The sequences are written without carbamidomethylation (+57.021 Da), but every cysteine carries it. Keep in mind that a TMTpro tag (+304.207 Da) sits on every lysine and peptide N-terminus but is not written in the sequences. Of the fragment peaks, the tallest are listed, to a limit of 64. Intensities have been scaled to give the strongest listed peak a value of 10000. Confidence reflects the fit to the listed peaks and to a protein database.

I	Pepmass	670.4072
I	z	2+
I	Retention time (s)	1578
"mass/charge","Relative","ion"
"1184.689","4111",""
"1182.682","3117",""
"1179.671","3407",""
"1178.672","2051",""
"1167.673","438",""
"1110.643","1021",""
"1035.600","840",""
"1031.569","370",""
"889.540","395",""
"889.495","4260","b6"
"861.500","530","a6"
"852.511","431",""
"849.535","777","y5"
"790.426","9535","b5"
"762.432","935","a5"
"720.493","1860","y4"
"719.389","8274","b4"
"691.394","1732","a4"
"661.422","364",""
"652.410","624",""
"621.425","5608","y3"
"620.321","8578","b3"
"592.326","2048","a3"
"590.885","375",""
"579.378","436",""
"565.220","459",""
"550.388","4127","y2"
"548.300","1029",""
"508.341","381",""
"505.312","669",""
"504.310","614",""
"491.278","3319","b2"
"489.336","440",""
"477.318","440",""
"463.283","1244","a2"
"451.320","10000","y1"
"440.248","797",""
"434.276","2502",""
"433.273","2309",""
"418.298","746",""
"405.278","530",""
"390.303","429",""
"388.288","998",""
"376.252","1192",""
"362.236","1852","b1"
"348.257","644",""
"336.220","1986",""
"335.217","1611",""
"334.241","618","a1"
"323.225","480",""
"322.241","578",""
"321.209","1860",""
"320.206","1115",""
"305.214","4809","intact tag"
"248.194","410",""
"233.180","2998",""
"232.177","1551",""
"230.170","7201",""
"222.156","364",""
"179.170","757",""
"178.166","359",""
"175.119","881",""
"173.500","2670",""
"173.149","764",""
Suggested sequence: GEEVAVK
Confidence in the match: high
Formula: C47[13C]14H104N10[15N]4O18 | Monoisotopic mass: 1338.8004 Da | Error: -0.4 ppm | Explained intensity: 55% | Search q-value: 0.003 | Observed mass: 1338.800 Da | Order not shown by the fragments: none

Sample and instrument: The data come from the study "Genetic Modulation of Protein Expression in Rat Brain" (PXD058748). Organism of origin: Rattus norvegicus. Sample conditions: material: whole brain. Proteolytic enzyme: trypsin. Tandem mass spectra were obtained on Orbitrap Fusion by means of HCD fragmentation.